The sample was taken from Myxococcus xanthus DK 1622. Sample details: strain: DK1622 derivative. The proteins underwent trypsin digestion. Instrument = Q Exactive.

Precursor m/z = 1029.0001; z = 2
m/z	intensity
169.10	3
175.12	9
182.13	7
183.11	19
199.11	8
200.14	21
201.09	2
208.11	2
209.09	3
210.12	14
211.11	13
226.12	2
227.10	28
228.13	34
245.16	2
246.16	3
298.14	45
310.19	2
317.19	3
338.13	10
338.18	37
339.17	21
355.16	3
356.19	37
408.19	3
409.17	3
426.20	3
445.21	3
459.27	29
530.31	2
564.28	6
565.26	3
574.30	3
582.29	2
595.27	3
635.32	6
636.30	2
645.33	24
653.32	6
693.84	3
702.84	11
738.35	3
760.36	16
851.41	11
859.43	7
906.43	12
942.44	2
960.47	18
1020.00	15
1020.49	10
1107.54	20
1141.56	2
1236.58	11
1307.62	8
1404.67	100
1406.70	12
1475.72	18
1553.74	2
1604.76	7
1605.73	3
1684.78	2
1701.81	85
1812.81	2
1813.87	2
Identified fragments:
  169.10 int. AP
  175.12 y1
  199.11 int. PE-CO
  200.14 a2
  201.09 int. EA
  209.09 int. PE-H2O
  210.12 b2-H2O
  211.11 b2-NH3
  226.12 int. QP
  227.10 int. PE
  228.13 b2
  246.16 y2
  298.14 int. PEA
  317.19 y3
  338.18 b3-H2O
  339.17 b3-NH3
  355.16 int. QPE
  356.19 b3
  426.20 int. QPEA
  445.21 int. PAEF
  459.27 y5
  564.28 b5-H2O
  565.26 b5-NH3
  574.30 y6
  582.29 b5
  595.27 int. PEAPAE
  635.32 b6-H2O
  636.30 b6-NH3
  645.33 y7
  653.32 b6
  693.84 y14-H2O^2
  702.84 y14^2
  738.35 y15^2
  760.36 y8
  851.41 y17^2
  859.43 y9
  906.43 y18-H2O^2
  960.47 y10
  1020.00 prec-H2O^2
  1020.49 prec-NH3^2
  1107.54 y11
  1236.58 y12
  1307.62 y13
  1404.67 y14
  1475.72 y15
  1604.76 y16
  1684.78 y17-NH3
  1701.81 y17
Top candidate: QVQPEAPAEFTVDADAAAAR (prob. 99%)
Chemical formula: C88H137N25O32
Calculated mass: 2055.9861 Da
Matched intensity: 90%
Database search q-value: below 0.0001
Source protein: Peptidase, M20E (Gly-X carboxypeptidase) subfamily (MXAN_2289, Q1DA13)
Location: 32-51
Order not fixed by the main ion series: Q1-V2